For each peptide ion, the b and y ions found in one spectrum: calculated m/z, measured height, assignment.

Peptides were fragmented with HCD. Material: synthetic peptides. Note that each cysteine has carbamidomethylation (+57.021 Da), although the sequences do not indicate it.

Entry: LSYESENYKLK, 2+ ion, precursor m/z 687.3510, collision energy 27
147.113 150 y1
201.123 230 b2
260.197 80 y2
364.187 60 b3
493.229 60 b4
587.293 310 y9^2
630.809 260 y10^2
665.398 260 y5
794.441 230 y6
881.473 999 y7
1010.515 669 y8
1173.579 480 y9
1260.611 320 y10

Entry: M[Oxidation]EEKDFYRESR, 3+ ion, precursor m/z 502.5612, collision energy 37
175.119 110 y1
262.151 300 y2
274.151 30 y4^2
277.085 40 b2
355.683 80 y5^2
391.194 100 y3
406.128 20 b3
429.217 999 y6^2
486.730 480 y7^2
550.778 470 y8^2
615.299 589 y9^2
679.820 210 y10^2
710.358 10 y5
857.426 40 y6
972.453 10 y7

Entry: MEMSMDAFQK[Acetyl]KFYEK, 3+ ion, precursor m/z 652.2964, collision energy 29
147.113 160 y1
261.090 889 b2
276.155 110 y2
392.131 40 b3
439.219 140 y3
479.163 20 b4
580.311 70 y8^2
586.287 190 y4
615.830 230 y9^2
673.343 240 y10^2
714.382 120 y5
738.863 270 y11^2
782.379 689 y12^2
847.899 999 y13^2
884.488 180 y6
912.421 390 y14^2
1012.546 150 y7
1159.615 170 y8
1230.652 100 y9
1345.679 110 y10
1563.751 20 y12

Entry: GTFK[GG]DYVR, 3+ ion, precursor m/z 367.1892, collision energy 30
159.076 180 b2
175.119 300 y1
219.129 10 y3^2
274.187 360 y2
397.711 50 y5^2
437.251 509 y3
471.246 90 y6^2
548.283 20 b4
552.278 999 y4
794.416 130 y5

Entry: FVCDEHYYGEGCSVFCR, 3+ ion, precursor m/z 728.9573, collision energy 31
175.119 100 y1
247.144 230 b2
335.150 160 y2
407.175 30 b3
414.678 20 y6^2
476.187 20 b7^2
482.218 549 y3
581.286 250 y4
651.244 20 b5
668.318 609 y5
767.814 210 y12^2
788.303 100 b6
828.349 200 y6
832.335 70 y13^2
885.371 509 y7
889.849 40 y14^2
951.367 130 b7
969.864 999 y15^2
1019.398 230 y16^2
1071.435 579 y9
1171.451 40 b9
1234.498 480 y10
1300.494 30 b10
1397.561 310 y11